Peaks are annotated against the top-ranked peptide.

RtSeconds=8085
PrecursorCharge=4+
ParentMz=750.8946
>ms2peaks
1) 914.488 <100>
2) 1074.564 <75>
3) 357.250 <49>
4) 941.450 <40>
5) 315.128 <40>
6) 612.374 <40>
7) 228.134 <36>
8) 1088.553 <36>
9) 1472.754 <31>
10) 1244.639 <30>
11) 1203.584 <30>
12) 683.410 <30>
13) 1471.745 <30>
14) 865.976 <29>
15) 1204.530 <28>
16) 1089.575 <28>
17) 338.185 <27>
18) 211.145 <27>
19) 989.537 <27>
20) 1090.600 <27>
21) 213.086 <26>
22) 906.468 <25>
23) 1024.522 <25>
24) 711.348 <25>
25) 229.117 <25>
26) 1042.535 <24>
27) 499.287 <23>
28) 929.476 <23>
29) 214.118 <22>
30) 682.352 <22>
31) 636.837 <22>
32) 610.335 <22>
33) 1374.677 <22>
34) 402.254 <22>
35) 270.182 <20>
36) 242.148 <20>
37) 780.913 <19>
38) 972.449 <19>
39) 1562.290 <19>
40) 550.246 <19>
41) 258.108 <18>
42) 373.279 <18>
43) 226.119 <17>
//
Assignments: 357.250 is y3 | 1089.575 is y10 | 780.913 is y14++ | 865.976 is y16++ | 914.488 is y17++ | 499.287 is b4 | 612.374 is b5 | 683.410 is b6 | 1042.535 is b9 | 1024.522 is b9-H2O | 214.118 is internal-AAA
Best match: K(cam)EIAIAETEMPGLMAIRDEFAAAQPLK (0.30); else (cam)-KEIAIAETEMPGLMAIRDEFAAAQPLK (0.10)
Same sequence; the site is what is uncertain.

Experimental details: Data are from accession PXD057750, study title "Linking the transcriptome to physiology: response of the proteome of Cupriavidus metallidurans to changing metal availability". This one is from Cupriavidus metallidurans CH34. The sample: medium: Tris-buffered mineral salt medium with sodium gluconate. The sample was digested using trypsin. Instrument used: Orbitrap Exploris 480. Fragmentation used: HCD.